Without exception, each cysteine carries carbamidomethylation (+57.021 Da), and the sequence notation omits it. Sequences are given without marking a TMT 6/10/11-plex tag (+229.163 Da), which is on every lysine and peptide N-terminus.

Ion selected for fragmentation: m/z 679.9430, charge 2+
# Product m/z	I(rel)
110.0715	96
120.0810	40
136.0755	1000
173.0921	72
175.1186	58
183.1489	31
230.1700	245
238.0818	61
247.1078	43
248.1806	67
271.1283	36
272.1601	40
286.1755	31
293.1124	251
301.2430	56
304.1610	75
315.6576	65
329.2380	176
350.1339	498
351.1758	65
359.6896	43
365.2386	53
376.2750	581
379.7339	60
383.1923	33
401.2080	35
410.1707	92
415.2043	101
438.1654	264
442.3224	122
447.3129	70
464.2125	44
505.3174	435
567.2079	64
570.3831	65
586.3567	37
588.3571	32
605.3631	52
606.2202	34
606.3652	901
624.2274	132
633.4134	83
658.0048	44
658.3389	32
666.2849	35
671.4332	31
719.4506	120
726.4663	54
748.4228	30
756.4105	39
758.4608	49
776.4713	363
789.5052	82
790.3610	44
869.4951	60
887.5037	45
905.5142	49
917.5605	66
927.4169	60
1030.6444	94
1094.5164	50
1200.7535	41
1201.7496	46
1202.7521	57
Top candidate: VIQGVSVAK
P(correct): 99%
Could also be: none in contention
Modified residues: only the fixed ones; Formula: C56[13C]8H113N13[15N]2O16; Calculated mass: 1357.8699 Da; Error: +1.2 ppm; Share of listed intensity explained: 22%; Protein match: Phenylalanine--tRNA ligase beta subunit (pheT, A0ABX6NKZ4); Residues: 226-234; Protein's organism: Oceanidesulfovibrio marinus; Order taken from the database: G4-V5, S6-V7
Fragment ions: 230.1700 is tag ion, 301.2430 is a1, 329.2380 is b1, 376.2750 is y1, 442.3224 is b2, 447.3129 is y2, 570.3831 is b3, 633.4134 is y4, 671.4332 is p-NH3^2, 726.4663 is b5, 789.5052 is y6, 917.5605 is y7, 1030.6444 is y8

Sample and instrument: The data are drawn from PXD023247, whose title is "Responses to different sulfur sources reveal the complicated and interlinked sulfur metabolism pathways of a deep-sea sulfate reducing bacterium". Organism of origin: Oceanidesulfovibrio marinus. Sample details: run type: fraction series; strain: CS1; material: cells. The proteins were cleaved with trypsin. Spectra from Q Exactive Plus, fragmentation method HCD.